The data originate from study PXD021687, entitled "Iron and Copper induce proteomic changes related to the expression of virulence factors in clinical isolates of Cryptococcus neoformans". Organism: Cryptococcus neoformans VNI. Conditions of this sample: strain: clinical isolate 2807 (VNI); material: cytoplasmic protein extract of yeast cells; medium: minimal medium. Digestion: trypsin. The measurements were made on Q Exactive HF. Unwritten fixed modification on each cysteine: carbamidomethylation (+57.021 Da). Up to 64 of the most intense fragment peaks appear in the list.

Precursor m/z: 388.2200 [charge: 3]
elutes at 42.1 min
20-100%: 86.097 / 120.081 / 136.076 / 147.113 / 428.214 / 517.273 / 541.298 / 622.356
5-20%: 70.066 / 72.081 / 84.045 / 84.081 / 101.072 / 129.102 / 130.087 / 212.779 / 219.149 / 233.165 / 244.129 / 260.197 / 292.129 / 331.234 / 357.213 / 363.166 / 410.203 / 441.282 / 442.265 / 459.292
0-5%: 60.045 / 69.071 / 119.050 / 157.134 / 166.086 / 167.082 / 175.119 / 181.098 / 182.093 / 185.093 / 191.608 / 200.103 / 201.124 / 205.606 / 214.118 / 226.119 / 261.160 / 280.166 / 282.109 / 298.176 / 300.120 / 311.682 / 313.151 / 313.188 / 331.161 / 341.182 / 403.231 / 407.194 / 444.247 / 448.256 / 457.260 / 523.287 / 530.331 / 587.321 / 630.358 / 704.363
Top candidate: KDPSIYQAIK
ID confidence: near certain, 99%
Modified residues: none; Chemical formula: C53H87N13O16; Theoretical neutral mass: 1161.6394 Da; Matched intensity: 76%; Bond coverage: 8 of 9; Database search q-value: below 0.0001; Species: Cryptococcus neoformans; Measured neutral mass: 1161.638 Da
Peak assignments:
* 60.05 = S immonium
* 70.07 = P immonium
* 84.05 = Q-NH3 immonium
* 84.08 = K-NH3 immonium
* 86.10 = L/I immonium
* 101.07 = Q immonium
* 129.10 = y1-H2O
* 130.09 = y1-NH3
* 136.08 = Y immonium
* 147.11 = y1
* 167.08 = int PS-H2O
* 185.09 = int PS
* 200.10 = int QA
* 201.12 = int SI
* 205.61 = b4-H2O²⁺
* 226.12 = b2-H2O
* 244.13 = b2
* 260.20 = y2
* 280.17 = int PSI-H2O
* 282.11 = int DPS-H2O
* 292.13 = int YQ
* 298.18 = int PSI
* 300.12 = int DPS
* 311.68 = y5²⁺
* 313.19 = a3
* 331.23 = y3
* 341.18 = b3
* 363.17 = int YQA
* 403.23 = y7-NH3²⁺
* 410.20 = b4-H2O
* 428.21 = b4
* 441.28 = y4-H2O
* 442.27 = y4-NH3
* 459.29 = y4
* 523.29 = b5-H2O
* 541.30 = b5
* 622.36 = y5
* 704.36 = b6